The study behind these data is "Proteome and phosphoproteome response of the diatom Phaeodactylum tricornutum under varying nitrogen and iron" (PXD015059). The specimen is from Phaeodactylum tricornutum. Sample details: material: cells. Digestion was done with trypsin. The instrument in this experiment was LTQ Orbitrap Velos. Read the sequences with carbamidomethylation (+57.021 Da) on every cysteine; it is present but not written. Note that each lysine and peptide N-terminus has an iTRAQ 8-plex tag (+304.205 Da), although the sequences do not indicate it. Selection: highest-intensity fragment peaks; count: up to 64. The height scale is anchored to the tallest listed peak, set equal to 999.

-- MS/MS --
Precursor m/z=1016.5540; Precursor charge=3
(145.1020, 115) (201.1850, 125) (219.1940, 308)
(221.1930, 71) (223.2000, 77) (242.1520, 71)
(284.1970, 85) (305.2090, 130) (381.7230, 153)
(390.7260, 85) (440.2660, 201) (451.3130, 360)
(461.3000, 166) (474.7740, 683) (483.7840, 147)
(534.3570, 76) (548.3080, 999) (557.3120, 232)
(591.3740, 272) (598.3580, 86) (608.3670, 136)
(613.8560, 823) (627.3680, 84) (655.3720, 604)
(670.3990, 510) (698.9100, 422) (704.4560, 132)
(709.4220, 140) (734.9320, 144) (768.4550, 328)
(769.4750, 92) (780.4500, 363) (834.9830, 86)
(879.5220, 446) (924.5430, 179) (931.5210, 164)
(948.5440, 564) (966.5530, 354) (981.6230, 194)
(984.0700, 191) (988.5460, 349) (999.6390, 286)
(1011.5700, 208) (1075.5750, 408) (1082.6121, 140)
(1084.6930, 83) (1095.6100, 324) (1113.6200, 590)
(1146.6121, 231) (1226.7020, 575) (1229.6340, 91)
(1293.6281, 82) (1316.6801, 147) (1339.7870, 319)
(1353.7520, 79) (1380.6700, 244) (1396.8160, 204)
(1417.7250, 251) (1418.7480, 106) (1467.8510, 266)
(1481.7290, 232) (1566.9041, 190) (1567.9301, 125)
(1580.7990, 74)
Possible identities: {"GVFTAVSFLLGAVTSM[Oxidation]ASGYLGM[Oxidation]K": 0.99}
Molecular formula: C124[13C]14H223N31[15N]2O39S2
Error: +2.3 ppm
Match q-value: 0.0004
Protein's organism: Phaeodactylum tricornutum
Measured neutral mass: 3046.640 Da
Labelled peaks:
mz,ion
284.1970,internal LLG
305.2090,tag ion
451.3130,y1
461.3000,b2
534.3570,y2-CH4SO
591.3740,y3-CH4SO
598.3580,y2
608.3670,b3
655.3720,y3
704.4560,y4-CH4SO
709.4220,b4
768.4550,y4
780.4500,b5
879.5220,b6
924.5430,y6-CH4SO
931.5210,y5
948.5440,b7-H2O
966.5530,b7
988.5460,y6
1011.5700,y7-CH4SO
1075.5750,y7
1082.6121,y8-CH4SO
1095.6100,b8-H2O
1113.6200,b8
1146.6121,y8
1226.7020,b9
1293.6281,y9
1316.6801,y10-CH4SO
1339.7870,b10
1380.6700,y10
1396.8160,b11
1417.7250,y11-CH4SO
1467.8510,b12
1481.7290,y11
1566.9041,b13
1580.7990,y12